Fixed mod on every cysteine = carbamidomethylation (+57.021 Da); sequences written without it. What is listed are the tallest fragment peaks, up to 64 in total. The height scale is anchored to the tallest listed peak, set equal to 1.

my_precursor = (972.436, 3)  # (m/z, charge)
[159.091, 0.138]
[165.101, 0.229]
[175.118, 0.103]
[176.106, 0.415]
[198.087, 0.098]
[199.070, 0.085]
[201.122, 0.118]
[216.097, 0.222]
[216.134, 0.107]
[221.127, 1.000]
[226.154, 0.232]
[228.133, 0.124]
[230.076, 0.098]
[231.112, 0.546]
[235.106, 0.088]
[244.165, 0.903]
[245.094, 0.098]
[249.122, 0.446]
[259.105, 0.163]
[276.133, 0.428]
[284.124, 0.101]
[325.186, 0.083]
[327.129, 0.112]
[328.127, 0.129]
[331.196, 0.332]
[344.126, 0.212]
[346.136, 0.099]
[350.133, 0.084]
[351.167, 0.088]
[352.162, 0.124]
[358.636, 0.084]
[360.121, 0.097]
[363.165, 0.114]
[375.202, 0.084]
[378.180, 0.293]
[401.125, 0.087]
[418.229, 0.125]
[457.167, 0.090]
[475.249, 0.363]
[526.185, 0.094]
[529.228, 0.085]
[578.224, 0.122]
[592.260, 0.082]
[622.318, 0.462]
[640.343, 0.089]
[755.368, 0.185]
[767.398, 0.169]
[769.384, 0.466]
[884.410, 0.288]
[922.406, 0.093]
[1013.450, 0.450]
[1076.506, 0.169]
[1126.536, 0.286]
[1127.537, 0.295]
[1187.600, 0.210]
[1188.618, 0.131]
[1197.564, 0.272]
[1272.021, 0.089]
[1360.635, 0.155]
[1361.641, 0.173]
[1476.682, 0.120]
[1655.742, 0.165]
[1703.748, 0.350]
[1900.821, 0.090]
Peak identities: {"y2 +PK": 244.165, "y3 +S": 331.196, "y4 +S": 418.229, "y5 +G": 475.249, "y6 +F": 622.318, "y7 +F": 769.384, "y8 +D": 884.410, "y9 +E": 1013.450, "y10 +L": 1126.536, "y11 +A": 1197.564, "y12 +Y": 1360.635, "y15 +PMD": 1703.748, "b2 +FT": 249.122, "y2-H2O": 226.154, "b2-H2O": 231.112, "b3-H2O": 378.180, "b8-H2O": 922.406, "a2": 221.127, "internal QS-H2O": 198.087, "internal QS": 216.097, "internal SK": 216.134, "internal YA": 235.106, "internal FQ": 276.133, "internal PMD": 344.126, "internal SNGS": 346.136, "internal DYA": 350.133, "internal FFG": 352.162, "internal FQS": 363.165, "internal PMDYA": 578.224, "y10 13C": 1127.537, "y12 13C": 1361.641}
Plausible peptides:
- FTFQSQSNGSKPMDYALEDFFGSSPK (very high)
Modifications: none
Elemental formula: C131H187N31O43S
Monoisotopic mass: 2914.3120 Da
Cleavages seen: 13 of 25
Source protein: Phosphoribosylformylglycinamidine synthase (purL, A5FAQ1)
Species: Flavobacterium johnsoniae
Neutral mass: 2914.286 Da
Order taken from the database: F1-T2, F3-K11, P12-D14, P25-K26

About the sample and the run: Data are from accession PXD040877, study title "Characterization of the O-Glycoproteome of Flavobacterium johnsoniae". The sample originates from Flavobacterium johnsoniae UW101. Experimental condition: strain: UW101; material: soluble fraction; extract: SDS-PAGE gel bands, trypsin digest. The digestion used trypsin. Acquisition was done on Orbitrap Fusion Lumos.